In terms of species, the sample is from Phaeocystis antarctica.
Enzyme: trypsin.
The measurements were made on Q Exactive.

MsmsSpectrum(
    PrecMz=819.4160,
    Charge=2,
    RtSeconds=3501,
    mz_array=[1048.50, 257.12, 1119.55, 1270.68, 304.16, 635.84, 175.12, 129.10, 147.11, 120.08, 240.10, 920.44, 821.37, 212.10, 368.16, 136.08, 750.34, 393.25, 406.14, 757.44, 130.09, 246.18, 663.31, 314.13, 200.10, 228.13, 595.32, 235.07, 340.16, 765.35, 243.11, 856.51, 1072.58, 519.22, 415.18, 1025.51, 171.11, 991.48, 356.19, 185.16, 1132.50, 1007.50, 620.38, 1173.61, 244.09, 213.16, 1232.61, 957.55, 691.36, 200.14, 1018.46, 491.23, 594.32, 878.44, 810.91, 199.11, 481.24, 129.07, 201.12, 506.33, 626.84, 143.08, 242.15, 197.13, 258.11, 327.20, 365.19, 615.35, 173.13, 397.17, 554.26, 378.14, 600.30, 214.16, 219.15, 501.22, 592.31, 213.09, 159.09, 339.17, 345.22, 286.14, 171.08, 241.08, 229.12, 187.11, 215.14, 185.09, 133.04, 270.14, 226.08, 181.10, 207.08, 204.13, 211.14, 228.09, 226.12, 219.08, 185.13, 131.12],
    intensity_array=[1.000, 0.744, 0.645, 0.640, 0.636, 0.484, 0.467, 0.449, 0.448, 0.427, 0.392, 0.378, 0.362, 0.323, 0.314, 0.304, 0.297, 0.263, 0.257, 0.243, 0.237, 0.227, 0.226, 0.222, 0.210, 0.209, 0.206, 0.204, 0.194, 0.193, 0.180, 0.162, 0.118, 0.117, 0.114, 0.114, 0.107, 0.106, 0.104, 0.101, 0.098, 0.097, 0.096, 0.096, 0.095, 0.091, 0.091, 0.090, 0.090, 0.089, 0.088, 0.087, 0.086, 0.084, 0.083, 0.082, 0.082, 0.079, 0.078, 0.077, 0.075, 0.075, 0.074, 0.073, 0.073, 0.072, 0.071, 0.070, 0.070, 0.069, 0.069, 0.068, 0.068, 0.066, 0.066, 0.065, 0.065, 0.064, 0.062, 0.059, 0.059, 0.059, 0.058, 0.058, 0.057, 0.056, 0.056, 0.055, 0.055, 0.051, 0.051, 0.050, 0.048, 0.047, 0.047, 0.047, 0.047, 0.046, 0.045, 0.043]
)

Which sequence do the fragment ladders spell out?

In neutral form, the 2+ precursor at m/z 819.4160 has a mass of 1636.817 Da.

y series read C-terminus first; origin at water plus a proton (19.018):
y1 147.11: +128.09 = K
y2 246.18: +99.07 = V
y3 393.25: +147.07 = F
y4 506.33: +113.08 = L/I
y5 620.38: +114.05 = N
y6 757.44: +137.06 = H
y8 957.55: +200.11 = possibly L/I + S, or T + V (order not shown)
y9 1072.58: +115.03 = D
y10 1173.61: +101.03 = T
y11 1270.68: +97.07 = P
MH+ - last y ion: 367.14 = residues not identified by this step

With a proton (1.007) as the starting point, the b ladder from the N-terminus reads:
b? 240.10: +239.09 = residues not identified by this step
b? 368.16: +128.06 = Q
b? 1018.46: +650.30 = residues not identified by this step
b? 1132.50: +114.04 = N

Sequence with mass gaps: {239.09}QPTD{200.11}HNLFVK. Leu and Ile weigh the same, so both are written L.

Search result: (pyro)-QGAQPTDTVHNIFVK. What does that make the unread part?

- (pyro)-QGA: calculated 239.091, observed 239.09
- TV: calculated 200.116, observed 200.11
Calculated mass 1636.821 Da; observed 1636.817 Da.

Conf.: 99%
Explained peaks: imm(F) (120.08), y1-H2O+ (129.10), y1-NH3+ (130.09), y1+ (147.11), a3+ (212.10), b3+ (240.10), y2+ (246.18), int. GAQ (257.12), int. PTD (314.13), a4+ (340.16), int. HNI (365.19), b4+ (368.16), y3+ (393.25), int. PTDT (415.18), b10-NH3++ (501.22), y4+ (506.33), y5+ (620.38), y11-H2O++ (626.84), y11++ (635.84), y6+ (757.44), precursor-NH3++ (810.91), y8+ (957.55), b10+ (1018.46), y9+ (1072.58), b11+ (1132.50), y10+ (1173.61), y11+ (1270.68)